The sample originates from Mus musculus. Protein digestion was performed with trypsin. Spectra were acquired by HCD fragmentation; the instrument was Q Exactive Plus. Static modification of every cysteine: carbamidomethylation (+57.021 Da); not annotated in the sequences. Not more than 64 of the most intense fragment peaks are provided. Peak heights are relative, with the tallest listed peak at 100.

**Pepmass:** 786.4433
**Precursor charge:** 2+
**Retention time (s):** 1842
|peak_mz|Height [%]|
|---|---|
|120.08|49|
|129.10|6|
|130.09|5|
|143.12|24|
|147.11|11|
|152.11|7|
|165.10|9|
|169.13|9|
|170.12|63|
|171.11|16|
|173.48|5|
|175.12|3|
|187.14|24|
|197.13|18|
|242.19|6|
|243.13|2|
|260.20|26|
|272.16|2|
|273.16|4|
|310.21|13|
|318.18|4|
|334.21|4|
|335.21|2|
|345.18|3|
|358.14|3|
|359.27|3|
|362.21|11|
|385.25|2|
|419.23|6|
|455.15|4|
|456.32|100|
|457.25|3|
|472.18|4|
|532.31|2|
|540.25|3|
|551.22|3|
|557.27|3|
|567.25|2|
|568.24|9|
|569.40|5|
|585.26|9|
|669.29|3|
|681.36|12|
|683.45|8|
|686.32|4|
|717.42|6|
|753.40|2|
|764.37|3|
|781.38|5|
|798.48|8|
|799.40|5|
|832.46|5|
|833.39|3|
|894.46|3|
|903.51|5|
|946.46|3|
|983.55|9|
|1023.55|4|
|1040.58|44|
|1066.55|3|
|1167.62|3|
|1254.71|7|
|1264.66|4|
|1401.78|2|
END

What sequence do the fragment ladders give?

Taking the precursor at m/z 786.4433 with its charge of 2+, we get a neutral mass of 1570.872 Da.

Take water plus a proton (19.018) as the start and read the y series from the C-terminus:
y1 147.11: +128.09 = K
y2 260.20: +113.09 = L/I
y3 359.27: +99.07 = V
y4 456.32: +97.05 = P
y5 569.40: +113.08 = L/I
y6 683.45: +114.05 = N
y7 798.48: +115.03 = D
y9 983.55: +185.07 = a gap that could be A + N, or G + Q
y10 1040.58: +57.03 = G
y? 1254.71: +214.13 = a gap that could be L/I + T
y? 1401.78: +147.07 = F
From the last y ion to the intact peptide (MH+): 170.10 = a gap that could be A + V, or G + L/I

b series, read from the N-terminus, starting from a proton (1.007):
b2 171.11: +170.10 = a gap that could be A + V, or G + L/I
b3 318.18: +147.07 = F
b? 532.31: +214.13 = a gap that could be L/I + T

Putting the steps together: <170.10>F<214.13>G<185.07>DNLPVLK. This is not a full sequence. Leu and Ile weigh the same, so both are written L.

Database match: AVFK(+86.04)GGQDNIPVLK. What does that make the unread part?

Gap 170.10 -> AV (170.106)
Gap 214.13 -> K(+86.04) (214.132)
Gap 185.07 -> GQ (185.080)
Peptide mass: 1570.872 Da (calculated).

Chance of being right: 90%
Ions assigned: 120.08 is imm F, 129.10 is y1-H2O, 130.09 is y1-NH3, 143.12 is a2, 147.11 is y1, 169.13 is int(PV-CO), 171.11 is b2, 197.13 is int(PV), 242.19 is y2-H2O, 260.20 is y2, 272.16 is int(K(+86.04)G), 310.21 is int(IPV), 318.18 is b3, 334.21 is int(FK(+86.04)-CO), 358.14 is int(QDN), 359.27 is y3, 362.21 is int(FK(+86.04)), 419.23 is int(FK(+86.04)G), 456.32 is y4, 532.31 is b4, 569.40 is y5, 683.45 is y6, 798.48 is y7, 983.55 is y9, 1023.55 is y10-NH3, 1040.58 is y10, 1254.71 is y11, 1401.78 is y12